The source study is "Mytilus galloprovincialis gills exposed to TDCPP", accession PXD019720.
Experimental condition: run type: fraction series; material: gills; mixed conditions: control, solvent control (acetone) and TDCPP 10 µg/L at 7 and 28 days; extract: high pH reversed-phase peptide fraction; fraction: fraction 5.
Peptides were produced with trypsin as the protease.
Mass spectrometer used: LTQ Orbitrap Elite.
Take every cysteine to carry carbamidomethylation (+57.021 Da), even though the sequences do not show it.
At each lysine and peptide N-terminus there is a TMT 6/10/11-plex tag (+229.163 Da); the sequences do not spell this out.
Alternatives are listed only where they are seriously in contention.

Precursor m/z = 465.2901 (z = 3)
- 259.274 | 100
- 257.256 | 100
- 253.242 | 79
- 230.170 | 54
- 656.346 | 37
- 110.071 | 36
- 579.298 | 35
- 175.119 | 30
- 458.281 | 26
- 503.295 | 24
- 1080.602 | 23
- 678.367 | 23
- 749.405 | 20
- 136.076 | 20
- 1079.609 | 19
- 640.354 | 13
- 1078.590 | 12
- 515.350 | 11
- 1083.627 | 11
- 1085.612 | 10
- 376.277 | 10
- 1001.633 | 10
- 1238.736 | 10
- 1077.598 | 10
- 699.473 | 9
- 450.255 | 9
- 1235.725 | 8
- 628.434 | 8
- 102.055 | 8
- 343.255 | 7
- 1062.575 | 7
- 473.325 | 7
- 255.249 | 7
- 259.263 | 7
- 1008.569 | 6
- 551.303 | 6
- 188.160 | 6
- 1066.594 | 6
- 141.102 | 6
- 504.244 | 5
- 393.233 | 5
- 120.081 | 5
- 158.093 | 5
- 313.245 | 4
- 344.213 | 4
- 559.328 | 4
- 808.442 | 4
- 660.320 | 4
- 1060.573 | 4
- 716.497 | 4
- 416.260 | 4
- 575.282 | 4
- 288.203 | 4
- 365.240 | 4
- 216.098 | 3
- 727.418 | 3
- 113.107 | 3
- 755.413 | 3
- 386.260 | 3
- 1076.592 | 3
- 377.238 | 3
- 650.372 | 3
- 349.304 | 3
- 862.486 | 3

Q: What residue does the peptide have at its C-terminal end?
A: R (arginine).

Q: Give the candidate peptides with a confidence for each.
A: YGEVAIKR
Conf.: 0.99

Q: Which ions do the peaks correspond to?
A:
imm(E): 102.055
imm(Y): 136.076
y1-NH3: 158.093
y1: 175.119
cleaved tag: 230.170
a1: 365.240
b1: 393.233
b2: 450.255
y2-NH3: 515.350
a3: 551.303
b3: 579.298
y3-NH3: 628.434
a4: 650.372
b4: 678.367
y4-NH3: 699.473
y4: 716.497
b5: 749.405
b6: 862.486
y7: 1001.633

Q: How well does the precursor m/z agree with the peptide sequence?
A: The error is -0.7 ppm, given a calculated m/z of 465.2904.

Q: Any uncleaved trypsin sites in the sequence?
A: Uncut after K7; total 1.